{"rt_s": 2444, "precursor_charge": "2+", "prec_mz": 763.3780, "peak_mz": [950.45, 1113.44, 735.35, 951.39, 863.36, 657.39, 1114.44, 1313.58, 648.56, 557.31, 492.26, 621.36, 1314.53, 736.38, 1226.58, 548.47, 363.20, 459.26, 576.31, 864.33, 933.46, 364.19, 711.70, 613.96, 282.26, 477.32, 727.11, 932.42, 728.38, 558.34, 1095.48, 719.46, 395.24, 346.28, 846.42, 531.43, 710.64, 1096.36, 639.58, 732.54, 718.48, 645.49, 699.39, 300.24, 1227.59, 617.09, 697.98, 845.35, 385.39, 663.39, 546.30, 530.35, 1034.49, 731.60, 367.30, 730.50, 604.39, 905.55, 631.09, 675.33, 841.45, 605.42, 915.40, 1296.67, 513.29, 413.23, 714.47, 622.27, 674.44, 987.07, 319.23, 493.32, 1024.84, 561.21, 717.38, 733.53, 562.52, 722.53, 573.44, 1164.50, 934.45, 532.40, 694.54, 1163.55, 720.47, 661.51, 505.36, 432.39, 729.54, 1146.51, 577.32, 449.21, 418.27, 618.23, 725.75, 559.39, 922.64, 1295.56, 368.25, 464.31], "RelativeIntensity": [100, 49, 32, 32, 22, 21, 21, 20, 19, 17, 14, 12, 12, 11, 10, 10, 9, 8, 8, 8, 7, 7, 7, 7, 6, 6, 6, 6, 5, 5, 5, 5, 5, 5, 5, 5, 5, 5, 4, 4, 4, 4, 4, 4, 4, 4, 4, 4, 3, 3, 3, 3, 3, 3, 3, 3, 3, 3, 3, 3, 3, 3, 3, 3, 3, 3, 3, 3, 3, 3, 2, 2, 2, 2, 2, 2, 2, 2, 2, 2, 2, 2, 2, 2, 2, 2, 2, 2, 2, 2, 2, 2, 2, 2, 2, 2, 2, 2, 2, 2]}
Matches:
#1 LVSLYSQNEETSR, probability 0.99
Modified residues: none | Formula: C64H104N18O25 | Precursor error: -0.4 ppm | Matched intensity: 69% | Backbone bonds with an ion: 9 of 12 | Protein: Glycosomal membrane protein (TCDM_08155, V5D8S7) | Stretches of unproven order: L1-V2, T11-R13
Annotation: 950.45 -> y8, 1113.44 -> y9, 735.35 -> y6, 951.39 -> y8 13C, 863.36 -> y7, 657.39 -> y11²⁺, 1114.44 -> y9 13C, 1313.58 -> y11, 648.56 -> y11-H2O²⁺, 557.31 -> y9²⁺, 492.26 -> y4, 621.36 -> y5, 1314.53 -> y11 13C, 736.38 -> y6 13C, 1226.58 -> y10, 548.47 -> y9-H2O²⁺ or a5, 363.20 -> y3, 576.31 -> b5, 864.33 -> y7 13C, 282.26 -> b3-H2O, 932.42 -> y8-H2O, 1095.48 -> y9-H2O, 395.24 -> b4-H2O, 300.24 -> b3, 1227.59 -> y10 13C, 845.35 -> y7-H2O, 663.39 -> b6, 1034.49 -> b9, 905.55 -> b8, 413.23 -> b4, 622.27 -> y5 13C, 493.32 -> y4 13C, 717.38 -> y6-H2O, 1163.55 -> b10, 1146.51 -> b10-NH3, 577.32 -> b5 13C, 1295.56 -> y11-H2O

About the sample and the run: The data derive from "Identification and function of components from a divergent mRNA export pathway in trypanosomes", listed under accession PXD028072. The sample material stems from Trypanosoma cruzi Dm28c. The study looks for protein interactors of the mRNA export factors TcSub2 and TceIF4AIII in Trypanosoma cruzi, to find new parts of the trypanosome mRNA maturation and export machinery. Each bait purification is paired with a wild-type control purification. Sample conditions: strain: Dm28c; genotype: wild type. The sample was digested using trypsin. The peptides were measured on LTQ Orbitrap XL ETD. Fragment m/z values are accurate only to about 0.5.